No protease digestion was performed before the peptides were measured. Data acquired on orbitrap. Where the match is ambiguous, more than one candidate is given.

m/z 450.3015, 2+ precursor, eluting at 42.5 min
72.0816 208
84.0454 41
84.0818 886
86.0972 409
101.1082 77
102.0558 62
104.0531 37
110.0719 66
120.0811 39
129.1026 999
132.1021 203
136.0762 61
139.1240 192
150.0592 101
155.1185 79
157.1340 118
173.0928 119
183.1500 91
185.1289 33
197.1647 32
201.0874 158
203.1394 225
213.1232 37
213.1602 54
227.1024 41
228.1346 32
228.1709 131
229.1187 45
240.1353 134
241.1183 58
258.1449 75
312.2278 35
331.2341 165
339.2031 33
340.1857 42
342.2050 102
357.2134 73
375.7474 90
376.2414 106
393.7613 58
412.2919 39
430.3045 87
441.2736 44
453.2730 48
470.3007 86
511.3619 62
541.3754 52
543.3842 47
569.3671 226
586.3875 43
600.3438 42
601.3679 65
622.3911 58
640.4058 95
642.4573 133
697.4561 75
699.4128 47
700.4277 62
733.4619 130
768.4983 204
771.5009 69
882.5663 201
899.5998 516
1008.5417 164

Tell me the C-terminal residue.
Leucine or isoleucine (L/I)

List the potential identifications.
KEVIVKAI
Est. probability: 99%

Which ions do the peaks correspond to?
84.08 Imm-K-NH3 | 899.60 prec | 86.10 Imm-L/I | 569.37 b5 | 203.14 y2 | 72.08 Imm-V | 768.50 b7 | 132.10 y1 | 331.23 y3 | 240.14 b2-H2O | 642.46 y6 | 376.24 b7-NH3^2 | 342.21 int. EVI | 375.75 b7-H2O^2 | 430.30 y4 | 470.30 b4 | 101.11 a1 | 258.14 b2 | 697.46 b6 | 357.21 b3 | 771.50 y7 | 102.06 Imm-E | 241.12 b2-NH3 | 541.38 a5 | 453.27 b4-NH3 | 543.38 y5 | 441.27 int. EVIV | 340.19 b3-NH3 | 84.05 Imm-E-H2O | 412.29 y4-H2O | 312.23 int. VIV | 185.13 y2-H2O | 339.20 b3-H2O